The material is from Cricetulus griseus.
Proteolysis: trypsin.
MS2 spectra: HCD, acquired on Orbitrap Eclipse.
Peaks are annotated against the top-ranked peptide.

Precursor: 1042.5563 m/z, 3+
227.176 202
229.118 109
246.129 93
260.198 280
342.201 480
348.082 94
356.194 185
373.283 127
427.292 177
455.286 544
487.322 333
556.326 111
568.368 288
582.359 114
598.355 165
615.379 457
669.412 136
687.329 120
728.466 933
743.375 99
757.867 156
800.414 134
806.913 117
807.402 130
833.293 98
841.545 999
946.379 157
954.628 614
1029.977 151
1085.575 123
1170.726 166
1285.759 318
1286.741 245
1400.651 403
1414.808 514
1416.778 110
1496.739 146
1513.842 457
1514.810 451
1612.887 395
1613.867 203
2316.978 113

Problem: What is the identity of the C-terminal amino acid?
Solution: Lysine, written K.

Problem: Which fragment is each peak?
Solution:
260.198: y2 +LK
373.283: y3 +L
487.322: y4 +N
615.379: y5 +Q
728.466: y6 +L
841.545: y7 +L
954.628: y8 +I
1170.726: y10 +CL
1285.759: y11 +D
1414.808: y12 +E
1513.842: y13 +V
227.176: b2 +LL
342.201: b3 +D
455.286: b4 +I
568.368: b5 +I
669.412: b6 +T
1400.651: b14
598.355: y5-NH3
1496.739: b15-NH3
427.292: a4
229.118: LD internal
356.194: LQN internal

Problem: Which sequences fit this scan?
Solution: LLDIITDEGNSDGGIVVEDCLILLQNLLK
Confidence: high

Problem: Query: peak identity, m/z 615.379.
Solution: The ion y5 gives the peak at m/z 615.379; it corresponds to the last 5 residues (QNLLK), charge 1+.

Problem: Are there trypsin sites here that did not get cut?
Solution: None were missed.

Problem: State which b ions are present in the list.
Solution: b2, b3, b4, b5, b6 and b14.